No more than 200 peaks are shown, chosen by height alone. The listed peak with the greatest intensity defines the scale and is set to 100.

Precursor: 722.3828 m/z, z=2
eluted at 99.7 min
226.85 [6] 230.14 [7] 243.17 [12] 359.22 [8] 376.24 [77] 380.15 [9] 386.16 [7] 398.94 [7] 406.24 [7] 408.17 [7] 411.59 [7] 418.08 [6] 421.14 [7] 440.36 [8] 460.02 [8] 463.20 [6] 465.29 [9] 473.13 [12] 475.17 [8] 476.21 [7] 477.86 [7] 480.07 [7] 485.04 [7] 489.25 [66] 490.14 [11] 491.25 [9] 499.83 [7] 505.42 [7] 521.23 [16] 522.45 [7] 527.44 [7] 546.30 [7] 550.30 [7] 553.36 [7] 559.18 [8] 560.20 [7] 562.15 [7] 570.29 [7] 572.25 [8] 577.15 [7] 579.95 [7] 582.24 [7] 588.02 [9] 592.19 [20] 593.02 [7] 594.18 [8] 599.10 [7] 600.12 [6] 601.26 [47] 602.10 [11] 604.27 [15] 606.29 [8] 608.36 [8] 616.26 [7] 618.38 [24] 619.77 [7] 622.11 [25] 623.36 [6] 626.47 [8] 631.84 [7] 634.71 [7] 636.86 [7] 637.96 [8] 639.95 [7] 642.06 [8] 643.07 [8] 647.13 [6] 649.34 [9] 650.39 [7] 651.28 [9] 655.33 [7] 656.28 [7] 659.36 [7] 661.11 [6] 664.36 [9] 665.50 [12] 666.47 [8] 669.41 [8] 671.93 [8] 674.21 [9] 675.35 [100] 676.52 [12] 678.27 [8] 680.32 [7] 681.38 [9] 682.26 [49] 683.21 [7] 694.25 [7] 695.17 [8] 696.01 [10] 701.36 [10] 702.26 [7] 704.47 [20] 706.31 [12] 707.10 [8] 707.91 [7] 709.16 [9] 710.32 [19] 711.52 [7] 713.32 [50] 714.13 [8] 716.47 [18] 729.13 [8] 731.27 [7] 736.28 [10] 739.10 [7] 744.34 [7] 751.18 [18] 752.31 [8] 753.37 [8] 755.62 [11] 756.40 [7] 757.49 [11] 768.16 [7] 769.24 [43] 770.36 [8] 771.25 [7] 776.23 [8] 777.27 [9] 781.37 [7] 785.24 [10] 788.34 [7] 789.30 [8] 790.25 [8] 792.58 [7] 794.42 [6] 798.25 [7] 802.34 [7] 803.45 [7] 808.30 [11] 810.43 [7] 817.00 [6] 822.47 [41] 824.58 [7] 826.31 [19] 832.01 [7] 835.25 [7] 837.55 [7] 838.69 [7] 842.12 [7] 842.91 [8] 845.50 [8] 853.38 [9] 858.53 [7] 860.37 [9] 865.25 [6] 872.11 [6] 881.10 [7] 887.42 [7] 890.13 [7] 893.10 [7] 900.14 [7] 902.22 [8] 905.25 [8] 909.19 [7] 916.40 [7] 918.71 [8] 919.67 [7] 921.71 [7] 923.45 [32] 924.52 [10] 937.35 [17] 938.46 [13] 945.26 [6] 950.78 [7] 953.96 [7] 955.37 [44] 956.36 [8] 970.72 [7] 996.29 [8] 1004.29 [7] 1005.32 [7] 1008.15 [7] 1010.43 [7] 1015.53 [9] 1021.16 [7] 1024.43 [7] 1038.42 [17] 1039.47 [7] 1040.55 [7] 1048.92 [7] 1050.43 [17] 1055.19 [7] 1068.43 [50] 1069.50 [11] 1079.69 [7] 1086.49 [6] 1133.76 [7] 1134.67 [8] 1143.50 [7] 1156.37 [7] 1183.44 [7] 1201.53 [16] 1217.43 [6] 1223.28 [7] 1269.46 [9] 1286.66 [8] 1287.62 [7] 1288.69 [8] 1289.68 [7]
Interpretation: IEYDTFGELK(+229.16) (prob. 0.99)
Molecular formula: C64[13C]4H103N12[15N]O21
Calculated monoisotopic mass: 1442.7496 Da
Precursor error: +1.0 ppm
Share of listed intensity explained: 39%
Cleavages seen: 8 of 9
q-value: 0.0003
Protein's organism: Homo sapiens
Order not fixed by the main ion series: I1-E2
Ions assigned: y1 = 376.24, y2 = 489.25, y3 = 618.38, y4 = 675.35, y5 = 822.47, y6 = 923.45, y7 = 1038.42, y8 = 1201.53, y8 2+ = 601.26, b2 = 243.17, b4 = 521.23, b5 = 622.11, b6 = 769.24, b7 = 826.31, b8 = 955.37, b9 = 1068.43, y1-NH3 = 359.22, b5-H2O = 604.27, b6-H2O = 751.18, b7-H2O = 808.30, b8-H2O = 937.35, b9-H2O = 1050.43, precursor-H2O 2+ = 713.32, y2 isotope = 490.14, y4 isotope = 676.52, b6-H2O isotope = 752.31, b6 isotope = 770.36, y6 isotope = 924.52, b8-H2O isotope = 938.46, b8 isotope = 956.36, y7 isotope = 1039.47, b9 isotope = 1069.50

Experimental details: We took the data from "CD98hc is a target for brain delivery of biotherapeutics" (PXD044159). Source species: Homo sapiens. Digest: trypsin. Recorded with CID fragmentation (instrument: Orbitrap Fusion). Low-resolution MS/MS; allow 0.5 m/z on fragment masses.